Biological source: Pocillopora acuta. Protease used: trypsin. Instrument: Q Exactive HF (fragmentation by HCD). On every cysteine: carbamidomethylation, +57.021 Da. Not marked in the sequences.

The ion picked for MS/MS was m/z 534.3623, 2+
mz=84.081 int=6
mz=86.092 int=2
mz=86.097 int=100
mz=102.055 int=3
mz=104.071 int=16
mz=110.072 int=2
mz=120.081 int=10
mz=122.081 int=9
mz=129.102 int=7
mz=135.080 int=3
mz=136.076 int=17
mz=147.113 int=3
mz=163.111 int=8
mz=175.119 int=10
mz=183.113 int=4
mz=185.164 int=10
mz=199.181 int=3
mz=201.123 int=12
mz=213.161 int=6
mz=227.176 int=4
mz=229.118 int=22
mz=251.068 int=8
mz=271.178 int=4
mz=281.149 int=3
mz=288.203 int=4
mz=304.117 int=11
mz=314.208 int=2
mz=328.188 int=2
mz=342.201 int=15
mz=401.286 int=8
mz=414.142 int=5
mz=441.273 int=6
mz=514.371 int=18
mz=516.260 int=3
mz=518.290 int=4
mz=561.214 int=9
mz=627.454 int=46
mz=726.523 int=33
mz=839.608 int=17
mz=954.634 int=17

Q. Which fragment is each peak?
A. 175.12: y1 +R | 288.20: y2 +L | 401.29: y3 +L | 514.37: y4 +I | 627.45: y5 +L | 726.52: y6 +V | 839.61: y7 +I | 954.63: y8 +D | 229.12: b2 +ID | 342.20: b3 +I | 441.27: b4 +V | 271.18: y2-NH3 | 201.12: a2 | 314.21: a3 | 185.16: int. IV-CO | 199.18: int. LI-CO | 213.16: int. IV | 227.18: int. LI | 328.19: int. DIV | 86.10: imm(L/I)

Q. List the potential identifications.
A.
1. IDIVLILLR: very strong, 99%